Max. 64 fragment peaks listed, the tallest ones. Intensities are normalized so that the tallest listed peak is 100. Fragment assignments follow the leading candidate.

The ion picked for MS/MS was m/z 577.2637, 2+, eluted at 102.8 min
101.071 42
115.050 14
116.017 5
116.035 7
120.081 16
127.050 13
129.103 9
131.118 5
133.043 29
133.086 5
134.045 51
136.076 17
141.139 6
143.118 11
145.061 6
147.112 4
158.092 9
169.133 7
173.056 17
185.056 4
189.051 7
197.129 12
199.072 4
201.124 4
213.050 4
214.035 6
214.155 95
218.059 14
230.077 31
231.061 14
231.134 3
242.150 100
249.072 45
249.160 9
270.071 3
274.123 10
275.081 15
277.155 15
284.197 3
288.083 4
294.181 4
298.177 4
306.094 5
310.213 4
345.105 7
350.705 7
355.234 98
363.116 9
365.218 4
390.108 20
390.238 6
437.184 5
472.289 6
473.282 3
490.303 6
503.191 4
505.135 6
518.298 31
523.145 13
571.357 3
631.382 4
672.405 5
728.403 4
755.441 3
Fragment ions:
y1 +D 134.045
y2 +D 249.072
y3 +G 306.094
y4 +G 363.116
y5 +C(cam) 523.145
b2 +(cam)-AL 242.150
b3 +L 355.234
b4 +Y 518.298
b5 +L 631.382
y1-H2O 116.035
y2-H2O 231.061
y3-H2O 288.083
y4-H2O 345.105
y5-H2O 505.135
a1 101.071
a2 214.155
a4 490.303
internal GG 115.050
internal GD-CO 145.061
internal GD 173.056
internal C(cam)G 218.059
internal GGD 230.077
internal LY-CO 249.160
internal LC(cam) 274.123
internal C(cam)GG 275.081
internal LY 277.155
internal C(cam)GGD 390.108
internal LLY 390.238
internal YLC(cam) 437.184
imm C(cam) 133.043
imm Y 136.076
Assignment: (cam)-ALLYLC(cam)GGDD
Chance of being right: 75%
Lower-ranked matches: none of these (25%)

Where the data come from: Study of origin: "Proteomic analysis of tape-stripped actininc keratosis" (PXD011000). Sample: Homo sapiens. Enzyme: trypsin. Instrument: Q Exactive (fragmentation by HCD).